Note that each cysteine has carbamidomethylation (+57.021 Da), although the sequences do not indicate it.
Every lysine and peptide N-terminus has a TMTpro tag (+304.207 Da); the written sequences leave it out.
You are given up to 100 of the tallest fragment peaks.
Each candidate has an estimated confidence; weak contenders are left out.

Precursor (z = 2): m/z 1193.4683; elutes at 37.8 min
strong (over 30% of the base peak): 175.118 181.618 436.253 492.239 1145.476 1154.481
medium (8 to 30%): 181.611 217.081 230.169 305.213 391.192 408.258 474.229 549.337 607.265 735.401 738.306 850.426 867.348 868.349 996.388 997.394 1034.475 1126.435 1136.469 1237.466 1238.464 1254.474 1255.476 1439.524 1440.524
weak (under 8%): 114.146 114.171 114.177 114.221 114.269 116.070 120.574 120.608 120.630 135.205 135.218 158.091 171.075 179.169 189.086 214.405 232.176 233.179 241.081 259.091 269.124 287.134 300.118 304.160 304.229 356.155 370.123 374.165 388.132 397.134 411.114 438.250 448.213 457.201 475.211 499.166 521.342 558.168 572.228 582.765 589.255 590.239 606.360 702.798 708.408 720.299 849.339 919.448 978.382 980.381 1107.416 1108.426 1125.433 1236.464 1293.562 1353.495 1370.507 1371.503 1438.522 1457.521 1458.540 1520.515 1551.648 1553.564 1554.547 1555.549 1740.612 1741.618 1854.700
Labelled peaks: 175.12 -> y1 +R, 304.16 -> y2 +E, 391.19 -> y3 +S, 492.24 -> y4 +T, 607.27 -> y5 +D, 738.31 -> y6 +M, 867.35 -> y7 +E, 996.39 -> y8 +E, 1125.43 -> y9 +E, 1254.47 -> y10 +E, 436.25 -> b1 +M, 549.34 -> b2 +L, 606.36 -> b3 +G, 735.40 -> b4 +E, 850.43 -> b5 +D, 158.09 -> y1-NH3, 287.13 -> y2-NH3, 374.17 -> y3-NH3, 474.23 -> y4-H2O, 475.21 -> y4-NH3, 589.26 -> y5-H2O, 590.24 -> y5-NH3, 720.30 -> y6-H2O, 849.34 -> y7-H2O, 978.38 -> y8-H2O, 1107.42 -> y9-H2O, 1236.46 -> y10-H2O, 1438.52 -> y12-H3PO4, 919.45 -> b6-H3PO4, 1034.48 -> b7-H3PO4, 408.26 -> a1, 521.34 -> a2, 171.08 -> internal TS-H2O, 189.09 -> internal TS, 217.08 -> internal DT, 241.08 -> internal EE-H2O, 259.09 -> internal EE, 370.12 -> internal EEE-H2O, 388.13 -> internal EEE, 305.21 -> tag ion, 997.39 -> y8 13C, 1126.44 -> y9 13C, 1237.47 -> y10-H2O 13C, 1238.46 -> y10-H2O 13C2
Proposed peptides: {"MLGEDS[+79.9663]DEEEEMDTSER": 0.99}
Modifications: phosphorylation on S6
Elemental formula: C84[13C]7H146N21[15N]2O45PS2
Calculated monoisotopic mass: 2384.9198 Da
Intensity explained: 57%
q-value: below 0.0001
Taxon: Homo sapiens
Neutral mass: 2384.922 Da

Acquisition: Biological source: Homo sapiens. Recorded for this sample: strain: RPE1; material: cells; tmt mix: wild type and Cdh1 mutant, barasertib and untreated. Digested with trypsin. These are HCD spectra acquired on Orbitrap Eclipse.